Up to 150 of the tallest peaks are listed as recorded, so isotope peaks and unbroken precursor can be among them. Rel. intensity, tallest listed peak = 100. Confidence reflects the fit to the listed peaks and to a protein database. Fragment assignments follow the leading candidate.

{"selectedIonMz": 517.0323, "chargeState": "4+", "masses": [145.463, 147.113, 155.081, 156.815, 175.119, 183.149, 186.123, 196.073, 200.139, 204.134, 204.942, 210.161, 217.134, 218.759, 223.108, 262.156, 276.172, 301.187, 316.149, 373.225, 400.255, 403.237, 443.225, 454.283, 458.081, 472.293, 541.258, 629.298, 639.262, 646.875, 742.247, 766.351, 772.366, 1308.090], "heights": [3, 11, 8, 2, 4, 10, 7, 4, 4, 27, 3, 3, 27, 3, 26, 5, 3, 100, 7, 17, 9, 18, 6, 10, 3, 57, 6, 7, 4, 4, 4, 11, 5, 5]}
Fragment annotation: 147.113 = y(1)+ +K, 204.134 = y(2)+ +G, 301.187 = y(3)+ +P, 400.255 = y(4)+ +V, 200.139 = b(2)+ +KA, 443.225 = b(4)+ +QD, 766.351 = b(7)+ +EGH, 186.123 = y(2)-H2O+, 155.081 = PG internal, 276.172 = FK internal, 316.149 = LSD internal, 373.225 = PFK internal, 472.293 = VPFK internal
Rank 1: KAQDEGHLSDIVPFKVPGK
How sure: very strong, 99%
PTMs: none | Chemical formula: C93H149N25O28 | Monoisotopic mass: 2064.1004 Da | Precursor error: -0.1 ppm | Explained intensity: 63% | Backbone bonds with an ion: 7 of 18 | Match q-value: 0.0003 | Measured neutral mass: 2064.100 Da | Order not fixed by the main ion series: K1-A2, Q3-D4, E5-H7, L8-K15

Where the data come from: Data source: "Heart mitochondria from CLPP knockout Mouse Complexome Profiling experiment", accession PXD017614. The sample material stems from Mus musculus. Experimental condition: material: heart mitochondria; extract: digitonin, BN-PAGE gel slices. Protease for the digest: trypsin. Data were collected on Q Exactive. Fragments with a clear isotope pattern were recalculated as singly charged ions.